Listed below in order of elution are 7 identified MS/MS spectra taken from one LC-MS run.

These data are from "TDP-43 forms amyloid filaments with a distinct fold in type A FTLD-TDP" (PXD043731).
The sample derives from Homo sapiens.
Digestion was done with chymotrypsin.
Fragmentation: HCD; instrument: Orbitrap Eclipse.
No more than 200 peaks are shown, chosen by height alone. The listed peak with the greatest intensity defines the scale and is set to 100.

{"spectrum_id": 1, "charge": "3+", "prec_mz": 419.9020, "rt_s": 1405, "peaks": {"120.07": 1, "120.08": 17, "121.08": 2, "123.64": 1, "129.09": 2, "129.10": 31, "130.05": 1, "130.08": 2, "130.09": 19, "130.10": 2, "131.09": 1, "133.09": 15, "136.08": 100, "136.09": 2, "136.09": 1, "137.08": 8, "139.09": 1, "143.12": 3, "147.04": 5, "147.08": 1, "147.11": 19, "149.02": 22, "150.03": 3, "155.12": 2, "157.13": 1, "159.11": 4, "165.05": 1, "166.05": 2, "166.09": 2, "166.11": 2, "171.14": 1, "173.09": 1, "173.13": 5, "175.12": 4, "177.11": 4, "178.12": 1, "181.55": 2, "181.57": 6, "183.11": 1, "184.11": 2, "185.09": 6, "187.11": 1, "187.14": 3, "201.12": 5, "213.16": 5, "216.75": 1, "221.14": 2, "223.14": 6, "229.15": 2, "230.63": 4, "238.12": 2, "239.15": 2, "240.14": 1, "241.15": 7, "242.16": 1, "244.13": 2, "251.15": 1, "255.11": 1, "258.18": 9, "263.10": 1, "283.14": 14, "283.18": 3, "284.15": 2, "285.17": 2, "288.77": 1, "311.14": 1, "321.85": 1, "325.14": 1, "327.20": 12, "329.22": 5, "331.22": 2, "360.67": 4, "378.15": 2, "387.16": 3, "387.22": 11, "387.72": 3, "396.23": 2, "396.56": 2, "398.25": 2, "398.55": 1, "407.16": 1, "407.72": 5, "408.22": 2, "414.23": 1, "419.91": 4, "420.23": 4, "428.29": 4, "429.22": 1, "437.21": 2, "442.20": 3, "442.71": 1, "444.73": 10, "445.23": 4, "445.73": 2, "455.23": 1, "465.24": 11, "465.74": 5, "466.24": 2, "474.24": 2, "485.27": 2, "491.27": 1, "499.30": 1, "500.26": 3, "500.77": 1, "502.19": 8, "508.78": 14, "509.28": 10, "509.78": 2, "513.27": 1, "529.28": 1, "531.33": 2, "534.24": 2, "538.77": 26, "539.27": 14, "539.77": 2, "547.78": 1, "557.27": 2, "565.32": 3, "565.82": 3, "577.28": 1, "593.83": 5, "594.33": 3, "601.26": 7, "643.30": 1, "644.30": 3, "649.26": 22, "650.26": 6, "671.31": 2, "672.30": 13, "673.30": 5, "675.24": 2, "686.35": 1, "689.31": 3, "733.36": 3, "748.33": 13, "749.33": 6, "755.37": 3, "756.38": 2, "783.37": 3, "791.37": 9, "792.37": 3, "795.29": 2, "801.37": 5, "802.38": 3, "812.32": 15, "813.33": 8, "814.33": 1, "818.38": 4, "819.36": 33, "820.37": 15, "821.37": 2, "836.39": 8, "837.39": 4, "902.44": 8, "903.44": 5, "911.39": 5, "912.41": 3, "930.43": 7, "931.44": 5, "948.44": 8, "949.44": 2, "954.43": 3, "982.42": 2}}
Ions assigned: y1 +R (175.12), y2 +R (331.22), y2²⁺ (166.11), y3²⁺ +E (230.63), y6²⁺ +LAE (387.22), y7²⁺ +D (444.73), y8²⁺ +K (508.78), y9²⁺ +L (565.32), y10²⁺ +G (593.83), b5 (485.27), y8-NH3²⁺ (500.26), b4-NH3²⁺ (177.11), b9-H2O²⁺ (455.23), prec-NH3³⁺ (414.23), y6²⁺ isotope (387.72), y7²⁺ isotope (445.23), y7²⁺ 2nd isotope (445.73), y8-NH3²⁺ isotope (500.77), y8²⁺ isotope (509.28), y8²⁺ 2nd isotope (509.78), y9²⁺ isotope (565.82), y10²⁺ isotope (594.33)
Peptide: AGLKDLAEERR (0.90)
Intensity explained: 11%; Cleavage: one end was not made by the enzyme

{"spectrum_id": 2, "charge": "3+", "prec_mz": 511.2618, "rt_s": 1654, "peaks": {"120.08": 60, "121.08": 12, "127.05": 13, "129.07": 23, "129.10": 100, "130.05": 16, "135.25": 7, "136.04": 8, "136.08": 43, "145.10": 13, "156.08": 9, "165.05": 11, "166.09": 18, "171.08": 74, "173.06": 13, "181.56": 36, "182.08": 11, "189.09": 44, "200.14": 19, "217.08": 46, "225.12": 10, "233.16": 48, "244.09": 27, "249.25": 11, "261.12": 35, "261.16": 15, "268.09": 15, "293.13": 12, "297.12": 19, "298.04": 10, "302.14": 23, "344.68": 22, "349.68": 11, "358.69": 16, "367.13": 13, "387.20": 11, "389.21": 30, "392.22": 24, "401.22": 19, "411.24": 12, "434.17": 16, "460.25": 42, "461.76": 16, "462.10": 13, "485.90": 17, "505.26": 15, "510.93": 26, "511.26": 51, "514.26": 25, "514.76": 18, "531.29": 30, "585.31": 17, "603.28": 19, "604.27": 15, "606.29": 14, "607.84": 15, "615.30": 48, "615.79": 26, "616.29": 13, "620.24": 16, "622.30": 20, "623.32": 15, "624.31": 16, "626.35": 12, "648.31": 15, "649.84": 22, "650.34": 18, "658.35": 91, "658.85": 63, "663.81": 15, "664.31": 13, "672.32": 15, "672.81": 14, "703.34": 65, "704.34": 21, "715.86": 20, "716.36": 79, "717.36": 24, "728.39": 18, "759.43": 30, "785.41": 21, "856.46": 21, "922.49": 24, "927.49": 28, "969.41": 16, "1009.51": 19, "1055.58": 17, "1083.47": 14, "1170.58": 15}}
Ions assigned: y2 +NQ (261.12), y3 +K (389.21), y4 +A (460.25), y5 +A (531.29), y7 +GD (703.34), y12²⁺ (658.35), y13²⁺ +D (715.86), b2 +TD (217.08), b5 +TER (603.28), b5²⁺ (302.14), b6 +L (716.36), b6²⁺ (358.69), y1-H2O (129.07), y1-NH3 (130.05), y2-NH3 (244.09), y5-NH3 (514.26), y12-NH3²⁺ (649.84), b5-H2O²⁺ (293.13), b6-H2O²⁺ (349.68), a2 (189.09), prec-H2O³⁺ (505.26), prec³⁺ (511.26), int TER (387.20), y12²⁺ isotope (658.85), y7 isotope (704.34), b6 isotope (717.36)
Peptide: TDTERLIGDAAKNQ (0.99)
Intensity explained: 40%; Cleavage: one end was not made by the enzyme

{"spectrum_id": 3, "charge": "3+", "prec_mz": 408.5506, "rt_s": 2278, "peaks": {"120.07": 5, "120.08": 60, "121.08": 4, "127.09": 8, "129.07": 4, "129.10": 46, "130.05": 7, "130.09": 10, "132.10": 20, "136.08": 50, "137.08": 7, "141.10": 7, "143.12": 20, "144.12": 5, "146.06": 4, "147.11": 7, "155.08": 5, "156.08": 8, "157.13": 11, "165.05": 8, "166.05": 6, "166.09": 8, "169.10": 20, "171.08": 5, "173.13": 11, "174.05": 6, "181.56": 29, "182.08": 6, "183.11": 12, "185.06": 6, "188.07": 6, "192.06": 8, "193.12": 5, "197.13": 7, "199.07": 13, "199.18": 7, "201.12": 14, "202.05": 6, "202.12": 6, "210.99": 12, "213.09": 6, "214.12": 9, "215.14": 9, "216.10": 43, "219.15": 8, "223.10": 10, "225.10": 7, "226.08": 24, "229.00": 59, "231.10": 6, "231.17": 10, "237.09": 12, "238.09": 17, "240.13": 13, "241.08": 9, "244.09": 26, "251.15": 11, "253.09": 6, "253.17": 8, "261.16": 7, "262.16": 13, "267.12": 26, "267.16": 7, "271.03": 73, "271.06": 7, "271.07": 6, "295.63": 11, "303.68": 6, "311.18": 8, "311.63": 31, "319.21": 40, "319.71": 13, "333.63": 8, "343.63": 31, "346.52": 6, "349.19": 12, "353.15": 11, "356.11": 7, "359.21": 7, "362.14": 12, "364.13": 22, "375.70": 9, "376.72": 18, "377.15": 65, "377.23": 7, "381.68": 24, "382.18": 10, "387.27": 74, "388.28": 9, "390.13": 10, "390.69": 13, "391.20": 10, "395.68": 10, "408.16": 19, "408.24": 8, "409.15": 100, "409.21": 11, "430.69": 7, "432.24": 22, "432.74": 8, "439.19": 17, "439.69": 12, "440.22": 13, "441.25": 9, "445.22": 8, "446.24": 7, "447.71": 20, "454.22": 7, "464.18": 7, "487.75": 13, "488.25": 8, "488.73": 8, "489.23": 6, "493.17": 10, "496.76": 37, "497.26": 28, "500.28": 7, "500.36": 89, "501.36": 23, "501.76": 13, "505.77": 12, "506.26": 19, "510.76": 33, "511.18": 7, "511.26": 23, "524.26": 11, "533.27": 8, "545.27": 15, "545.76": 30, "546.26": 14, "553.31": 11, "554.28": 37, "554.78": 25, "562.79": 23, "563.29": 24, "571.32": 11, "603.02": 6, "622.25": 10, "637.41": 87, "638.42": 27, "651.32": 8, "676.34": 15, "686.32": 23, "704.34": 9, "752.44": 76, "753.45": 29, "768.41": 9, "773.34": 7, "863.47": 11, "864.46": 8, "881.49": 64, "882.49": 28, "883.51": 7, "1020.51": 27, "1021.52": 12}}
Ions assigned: y1 +I (132.10), y2 +V (231.17), y3 +R (387.27), y4 +L (500.36), y5 +H (637.41), y5²⁺ (319.21), y6 +D (752.44), y6²⁺ (376.72), y7 +E (881.49), y7²⁺ (441.25), y8²⁺ +E (505.77), y9²⁺ +N (562.79), b2 +VN (214.12), y7-H2O (863.47), y7-NH3 (864.46), y7-H2O²⁺ (432.24), y8-H2O²⁺ (496.76), y9-NH3²⁺ (554.28), b8-NH3²⁺ (488.73), int EEDH (511.18), y5²⁺ isotope (319.71), y6²⁺ isotope (377.23), y7-H2O²⁺ isotope (432.74), y8-H2O²⁺ isotope (497.26), y4 isotope (501.36), y9-NH3²⁺ isotope (554.78), y9²⁺ isotope (563.29), y5 isotope (638.42), y6 isotope (753.45), y7 isotope (882.49)
Peptide: VNEEDHLRVI (0.99)
Intensity explained: 33%; Cleavage: one end was not made by the enzyme

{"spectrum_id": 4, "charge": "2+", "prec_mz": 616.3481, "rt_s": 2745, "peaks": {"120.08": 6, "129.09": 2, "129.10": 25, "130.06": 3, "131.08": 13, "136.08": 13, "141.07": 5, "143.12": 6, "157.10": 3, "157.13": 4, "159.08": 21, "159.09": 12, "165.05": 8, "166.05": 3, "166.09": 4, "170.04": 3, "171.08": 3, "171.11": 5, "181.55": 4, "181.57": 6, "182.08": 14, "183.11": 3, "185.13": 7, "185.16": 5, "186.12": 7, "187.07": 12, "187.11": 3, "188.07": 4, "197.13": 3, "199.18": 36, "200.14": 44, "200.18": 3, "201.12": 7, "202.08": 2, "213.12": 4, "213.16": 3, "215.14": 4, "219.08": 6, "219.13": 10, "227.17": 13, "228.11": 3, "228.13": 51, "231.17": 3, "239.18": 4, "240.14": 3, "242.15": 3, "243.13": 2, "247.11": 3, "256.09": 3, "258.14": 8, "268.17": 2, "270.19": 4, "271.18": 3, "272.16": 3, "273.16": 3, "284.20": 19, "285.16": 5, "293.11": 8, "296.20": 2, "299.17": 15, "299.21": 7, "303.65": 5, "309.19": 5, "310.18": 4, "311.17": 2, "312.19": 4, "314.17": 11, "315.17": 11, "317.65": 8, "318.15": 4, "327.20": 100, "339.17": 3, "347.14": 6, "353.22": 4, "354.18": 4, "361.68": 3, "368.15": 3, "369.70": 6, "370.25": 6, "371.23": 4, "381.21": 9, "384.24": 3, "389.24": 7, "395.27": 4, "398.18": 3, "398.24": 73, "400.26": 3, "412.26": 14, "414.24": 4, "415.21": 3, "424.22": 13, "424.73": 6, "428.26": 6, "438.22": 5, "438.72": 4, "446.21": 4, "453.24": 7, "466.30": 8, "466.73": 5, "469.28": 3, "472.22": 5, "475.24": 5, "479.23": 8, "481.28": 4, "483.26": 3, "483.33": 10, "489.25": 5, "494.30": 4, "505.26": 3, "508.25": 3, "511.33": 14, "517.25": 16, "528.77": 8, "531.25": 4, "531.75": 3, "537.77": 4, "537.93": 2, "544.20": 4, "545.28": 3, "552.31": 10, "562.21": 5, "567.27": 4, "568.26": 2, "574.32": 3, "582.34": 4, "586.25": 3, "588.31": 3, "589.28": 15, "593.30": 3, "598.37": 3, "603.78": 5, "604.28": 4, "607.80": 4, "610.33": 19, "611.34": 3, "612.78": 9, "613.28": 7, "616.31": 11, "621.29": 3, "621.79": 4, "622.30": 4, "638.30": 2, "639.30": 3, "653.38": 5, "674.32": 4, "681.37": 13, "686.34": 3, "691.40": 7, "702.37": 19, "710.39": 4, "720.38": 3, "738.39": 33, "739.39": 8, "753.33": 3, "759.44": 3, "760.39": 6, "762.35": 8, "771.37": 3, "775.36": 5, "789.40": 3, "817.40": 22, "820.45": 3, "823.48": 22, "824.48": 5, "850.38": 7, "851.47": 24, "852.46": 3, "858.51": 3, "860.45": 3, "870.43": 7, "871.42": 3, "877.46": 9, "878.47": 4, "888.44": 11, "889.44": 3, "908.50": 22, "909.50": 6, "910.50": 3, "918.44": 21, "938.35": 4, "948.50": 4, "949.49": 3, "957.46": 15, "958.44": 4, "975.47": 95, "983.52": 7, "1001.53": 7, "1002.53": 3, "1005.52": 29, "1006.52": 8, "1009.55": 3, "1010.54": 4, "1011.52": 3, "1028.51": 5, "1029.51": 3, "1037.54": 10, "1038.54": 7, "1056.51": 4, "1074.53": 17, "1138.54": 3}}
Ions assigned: y2 +IV (231.17), y7 (691.40), y9 +GE (877.46), y10 +A (948.50), y11 +G (1005.52), b2 +LL (227.17), b3 +G (284.20), b5 +AG (412.26), b11 (1001.53), y2-H2O (213.16), b11-H2O (983.52), a2 (199.18), a2 isotope (200.18), y9 isotope (878.47), b11 isotope (1002.53), y11 isotope (1006.52)
Peptide: LLGAGESGKSTIV (0.90)
Intensity explained: 10%; Cleavage: one end was not made by the enzyme

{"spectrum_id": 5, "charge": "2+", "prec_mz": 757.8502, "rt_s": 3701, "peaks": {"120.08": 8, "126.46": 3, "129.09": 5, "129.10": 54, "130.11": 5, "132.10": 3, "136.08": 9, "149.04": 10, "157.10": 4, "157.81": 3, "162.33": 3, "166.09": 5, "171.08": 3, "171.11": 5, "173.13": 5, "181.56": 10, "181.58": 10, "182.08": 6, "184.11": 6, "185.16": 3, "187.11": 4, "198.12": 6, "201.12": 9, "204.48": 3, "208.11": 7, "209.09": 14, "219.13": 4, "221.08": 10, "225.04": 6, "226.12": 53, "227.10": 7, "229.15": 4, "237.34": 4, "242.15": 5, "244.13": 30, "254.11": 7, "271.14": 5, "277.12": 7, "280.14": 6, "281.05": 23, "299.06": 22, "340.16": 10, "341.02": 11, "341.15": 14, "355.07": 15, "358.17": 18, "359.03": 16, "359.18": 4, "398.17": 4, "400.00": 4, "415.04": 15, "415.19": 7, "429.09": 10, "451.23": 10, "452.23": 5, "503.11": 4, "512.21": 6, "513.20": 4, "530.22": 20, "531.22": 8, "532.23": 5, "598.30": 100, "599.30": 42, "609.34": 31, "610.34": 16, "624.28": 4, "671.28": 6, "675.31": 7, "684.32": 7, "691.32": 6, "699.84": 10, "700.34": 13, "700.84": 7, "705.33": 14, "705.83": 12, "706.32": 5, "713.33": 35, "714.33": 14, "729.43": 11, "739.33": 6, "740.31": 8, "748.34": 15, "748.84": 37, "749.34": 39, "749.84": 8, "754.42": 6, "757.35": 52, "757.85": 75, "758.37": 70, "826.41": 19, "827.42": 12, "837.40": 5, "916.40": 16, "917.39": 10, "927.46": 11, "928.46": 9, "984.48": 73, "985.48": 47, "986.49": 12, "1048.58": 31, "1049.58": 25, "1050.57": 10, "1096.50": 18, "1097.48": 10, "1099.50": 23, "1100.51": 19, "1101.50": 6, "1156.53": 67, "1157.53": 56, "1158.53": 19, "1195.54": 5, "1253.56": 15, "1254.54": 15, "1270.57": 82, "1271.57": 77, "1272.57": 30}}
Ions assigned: y1 +F (166.09), y3 +RE (451.23), y4 +F (598.30), y5 +D (713.33), y6 +I (826.41), y7 +T (927.46), y8 +G (984.48), y9 +D (1099.50), y10 +G (1156.53), y11 +N (1270.57), y12²⁺ +K (699.84), b2 +DK (244.13), b3 +N (358.17), b4 +G (415.19), b5 +D (530.22), b9 (916.40), y2-H2O (277.12), y11-NH3 (1253.56), y12-NH3²⁺ (691.32), b2-H2O (226.12), b2-NH3 (227.10), b3-H2O (340.16), b3-NH3 (341.15), b4-NH3 (398.17), b5-H2O (512.21), prec-H2O²⁺ (748.34), prec-NH3²⁺ (748.84), prec²⁺ (757.35), F immonium (120.08), y3 isotope (452.23), y4 isotope (599.30), y12²⁺ isotope (700.34), y12²⁺ 2nd isotope (700.84), y5 isotope (714.33), prec-NH3²⁺ isotope (749.34), prec-NH3²⁺ 2nd isotope (749.84), prec²⁺ isotope (757.85), y6 isotope (827.42), y7 isotope (928.46), y8 isotope (985.48), y8 2nd isotope (986.49), y9 isotope (1100.51), y10 isotope (1157.53), y10 2nd isotope (1158.53), y11 isotope (1271.57), y11 2nd isotope (1272.57)
Peptide: DKNGDGTIDFREF at M+1 (0.99)
Intensity explained: 63%

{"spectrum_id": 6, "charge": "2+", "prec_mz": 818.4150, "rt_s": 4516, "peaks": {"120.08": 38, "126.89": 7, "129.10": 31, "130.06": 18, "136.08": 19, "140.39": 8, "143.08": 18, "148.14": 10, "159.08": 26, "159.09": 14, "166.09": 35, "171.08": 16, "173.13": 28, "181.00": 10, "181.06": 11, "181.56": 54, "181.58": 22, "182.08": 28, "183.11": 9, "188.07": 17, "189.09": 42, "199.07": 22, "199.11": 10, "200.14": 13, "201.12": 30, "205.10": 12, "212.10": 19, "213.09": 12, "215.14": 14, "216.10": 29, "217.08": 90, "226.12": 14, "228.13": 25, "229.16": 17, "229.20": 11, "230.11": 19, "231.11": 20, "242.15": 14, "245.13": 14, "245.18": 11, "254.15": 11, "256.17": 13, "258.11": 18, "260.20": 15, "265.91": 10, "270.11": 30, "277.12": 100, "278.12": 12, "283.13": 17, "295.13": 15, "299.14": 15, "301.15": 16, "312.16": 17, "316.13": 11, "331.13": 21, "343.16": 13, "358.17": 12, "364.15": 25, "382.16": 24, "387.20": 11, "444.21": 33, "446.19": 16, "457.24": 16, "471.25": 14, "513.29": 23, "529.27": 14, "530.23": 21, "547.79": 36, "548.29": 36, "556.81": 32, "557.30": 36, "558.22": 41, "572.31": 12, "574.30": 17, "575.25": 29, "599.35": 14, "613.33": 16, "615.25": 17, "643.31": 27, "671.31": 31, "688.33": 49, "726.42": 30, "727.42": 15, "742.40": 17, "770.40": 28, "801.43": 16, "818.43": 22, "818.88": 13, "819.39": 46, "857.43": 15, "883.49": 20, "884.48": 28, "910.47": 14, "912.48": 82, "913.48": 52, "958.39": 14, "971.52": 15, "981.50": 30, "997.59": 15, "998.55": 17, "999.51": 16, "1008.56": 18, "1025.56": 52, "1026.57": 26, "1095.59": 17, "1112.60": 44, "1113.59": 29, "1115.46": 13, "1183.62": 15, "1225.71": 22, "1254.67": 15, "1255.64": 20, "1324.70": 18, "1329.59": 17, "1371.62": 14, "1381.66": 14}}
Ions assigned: y1 +F (166.09), y2 +E (295.13), y3 +S (382.16), b2 +AA (143.08), b3 +L (256.17), b7 (613.33), b8 +L (726.42), b10 +GE (912.48), b11 +I (1025.56), b11²⁺ (513.29), b12 +S (1112.60), b12²⁺ (556.81), b13 +A (1183.62), b14 +A (1254.67), y2-H2O (277.12), y3-H2O (364.15), b12-H2O²⁺ (547.79), a10 (884.48), int SAA-H2O (212.10), int GLG (228.13), int SAA (230.11), int N(+0.98)GK (301.15), int N(+0.98)GKG (358.17), F immonium (120.08), y2-H2O isotope (278.12), b12-H2O²⁺ isotope (548.29), b8 isotope (727.42), b10 isotope (913.48), b11 isotope (1026.57)
Peptide: AALN(+0.98)GKGLGEISAASEF (0.95)
Intensity explained: 33%

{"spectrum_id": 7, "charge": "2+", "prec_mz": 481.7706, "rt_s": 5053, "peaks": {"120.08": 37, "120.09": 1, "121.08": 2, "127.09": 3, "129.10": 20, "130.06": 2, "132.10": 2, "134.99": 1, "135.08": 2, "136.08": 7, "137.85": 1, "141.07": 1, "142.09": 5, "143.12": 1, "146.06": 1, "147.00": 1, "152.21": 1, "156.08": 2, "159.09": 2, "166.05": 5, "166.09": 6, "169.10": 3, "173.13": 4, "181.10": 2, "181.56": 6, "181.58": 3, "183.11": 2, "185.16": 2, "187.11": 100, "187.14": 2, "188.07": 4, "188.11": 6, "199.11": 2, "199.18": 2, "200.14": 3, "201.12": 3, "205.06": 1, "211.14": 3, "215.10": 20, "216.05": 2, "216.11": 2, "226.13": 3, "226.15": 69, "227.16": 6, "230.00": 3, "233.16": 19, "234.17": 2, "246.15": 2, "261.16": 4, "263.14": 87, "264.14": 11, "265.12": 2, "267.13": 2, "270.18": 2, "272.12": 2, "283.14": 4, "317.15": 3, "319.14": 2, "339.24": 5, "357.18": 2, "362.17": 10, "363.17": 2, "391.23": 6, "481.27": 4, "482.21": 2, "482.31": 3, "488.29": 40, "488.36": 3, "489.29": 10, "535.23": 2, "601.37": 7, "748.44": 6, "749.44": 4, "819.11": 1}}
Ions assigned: y1 +F (166.09), y2 +P (263.14), y3 +K (391.23), y4 +P (488.29), y5 +I (601.37), y6 +F (748.44), b2 +DV (215.10), b3 +F (362.17), a2 (187.11), int IP (211.14), int PK (226.15), int FI-CO (233.16), int FI (261.16), int IPK (339.24), F immonium (120.08), F immonium isotope (121.08), a2 isotope (188.11), b2 isotope (216.11), int PK isotope (227.16), int FI-CO isotope (234.17), y2 isotope (264.14), b3 isotope (363.17), y4 isotope (489.29), y6 isotope (749.44)
Peptide: DVFIPKPF (0.99)
Intensity explained: 77%; Cleavage: one end was not made by the enzyme